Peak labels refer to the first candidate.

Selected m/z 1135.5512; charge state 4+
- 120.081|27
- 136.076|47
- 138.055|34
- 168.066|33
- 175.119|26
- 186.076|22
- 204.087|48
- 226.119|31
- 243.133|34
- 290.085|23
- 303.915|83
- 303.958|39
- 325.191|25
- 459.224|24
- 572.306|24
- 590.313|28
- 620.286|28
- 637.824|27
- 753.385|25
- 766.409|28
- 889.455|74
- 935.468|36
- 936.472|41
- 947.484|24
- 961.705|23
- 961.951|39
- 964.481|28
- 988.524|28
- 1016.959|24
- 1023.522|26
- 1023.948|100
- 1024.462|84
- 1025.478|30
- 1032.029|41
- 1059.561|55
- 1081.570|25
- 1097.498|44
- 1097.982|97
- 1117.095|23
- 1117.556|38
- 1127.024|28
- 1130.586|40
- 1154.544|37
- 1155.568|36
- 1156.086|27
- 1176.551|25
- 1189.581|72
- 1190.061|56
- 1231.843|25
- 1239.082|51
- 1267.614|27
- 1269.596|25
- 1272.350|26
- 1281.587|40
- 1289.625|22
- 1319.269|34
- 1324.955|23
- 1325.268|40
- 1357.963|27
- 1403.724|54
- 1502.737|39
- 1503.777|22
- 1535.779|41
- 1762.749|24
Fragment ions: 120.081 = immonium F | 136.076 = immonium Y | 175.119 = y1 | 226.119 = int AGP | 766.409 = b7 | 1023.522 = b19-NH3 2+ | 1023.948 = y17 2+ | 1032.029 = b19 2+ | 1081.570 = b20 2+ | 1097.498 = y18 2+ | 1117.095 = b21 2+ | 1239.082 = y21 2+ | 1269.596 = y10 | 1403.724 = b13-NH3 | 1502.737 = y26 2+ | 1535.779 = b14
Best match: MKQHAAVLEEGILDPETTVVAIFPSPMMYAGPTEVQWHC(+57.02)R, 60% or something else, 40%
Measured neutral mass: 4538.176 Da

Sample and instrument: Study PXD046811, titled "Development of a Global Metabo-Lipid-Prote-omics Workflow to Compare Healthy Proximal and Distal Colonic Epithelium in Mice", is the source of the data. The material is from Mus musculus. Recorded for this sample: genotype: wild type; health: healthy. Proteins were proteolysed with trypsin. MS/MS on Q Exactive HF-X, fragmentation by HCD.